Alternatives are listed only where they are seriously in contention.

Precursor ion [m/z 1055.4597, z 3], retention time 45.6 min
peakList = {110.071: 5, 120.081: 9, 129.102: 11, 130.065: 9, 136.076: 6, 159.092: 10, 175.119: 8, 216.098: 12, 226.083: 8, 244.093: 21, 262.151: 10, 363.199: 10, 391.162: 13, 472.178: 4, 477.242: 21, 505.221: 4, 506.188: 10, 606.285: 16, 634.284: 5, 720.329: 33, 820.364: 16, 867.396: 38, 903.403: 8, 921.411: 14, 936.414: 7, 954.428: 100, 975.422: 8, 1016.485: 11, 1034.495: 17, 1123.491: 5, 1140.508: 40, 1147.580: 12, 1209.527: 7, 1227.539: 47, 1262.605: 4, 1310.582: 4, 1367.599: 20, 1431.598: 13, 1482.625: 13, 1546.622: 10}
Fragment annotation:
120.081: immonium F
159.092: immonium W
175.119: y1
216.098: a2
226.083: b2-H2O
244.093: b2
262.151: y2
363.199: y3
391.162: b3
472.178: internal DNNQ
477.242: y4
506.188: b4
606.285: y5
634.284: b5
720.329: y6
820.364: b6
867.396: y7
903.403: b7-H2O
921.411: b7
936.414: y8-H2O
954.428: y8
1016.485: b8-H2O
1034.495: b8
1123.491: y9-NH3
1140.508: y9
1147.580: b9
1209.527: y10-H2O
1227.539: y10
1262.605: b10
1310.582: y11-CH4SO
1367.599: y12-CH4SO
1431.598: y12
1482.625: y13-CH4SO
1546.622: y13
Candidates:
1) NEFDKWTIIDNNQDGM(+15.99)SWSFNENTSR, 0.99
PTMs: oxidation on M16; Calculated mass: 3163.3578 Da; Matched intensity: 93%; Bond coverage: 21 of 25; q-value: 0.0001; Order not shown by the fragments: N1-E2, N11-Q13, G15-M16

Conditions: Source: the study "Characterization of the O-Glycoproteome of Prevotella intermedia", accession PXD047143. The sample analysed here came from Prevotella intermedia ATCC 25611 = DSM 20706. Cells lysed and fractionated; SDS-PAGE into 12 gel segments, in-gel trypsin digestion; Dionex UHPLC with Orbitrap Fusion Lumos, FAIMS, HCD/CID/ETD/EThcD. Sample details: strain: ATCC 25611. Enzyme: trypsin. Data were collected on Orbitrap Fusion Lumos.